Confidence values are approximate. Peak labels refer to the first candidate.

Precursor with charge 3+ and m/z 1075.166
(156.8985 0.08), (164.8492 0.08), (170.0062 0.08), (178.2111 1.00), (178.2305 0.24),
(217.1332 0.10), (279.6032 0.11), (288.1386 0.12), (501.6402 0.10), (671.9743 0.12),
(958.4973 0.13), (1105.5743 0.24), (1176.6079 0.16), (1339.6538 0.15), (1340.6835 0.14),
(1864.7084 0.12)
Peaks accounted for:
958.50 → y8
1105.57 → y9 +F
1176.61 → y10 +A
1339.65 → y11 +Y
288.14 → b3 +MGV
Candidate: MGVLFC[Carbamidomethyl]SSC[Carbamidomethyl]C[Carbamidomethyl]PDLPFIYAFGGQK[GG]EGLR (0.60)
Measured neutral mass: 3222.476 Da

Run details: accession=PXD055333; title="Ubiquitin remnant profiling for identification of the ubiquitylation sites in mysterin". This sample is of Homo sapiens origin. Conditions of this sample: strain: HEK293T; material: cells; extract: K-ε-GG ubiquitin remnant peptide enrichment. The enzyme used for digestion was trypsin. Measured on Orbitrap Fusion Lumos (HCD).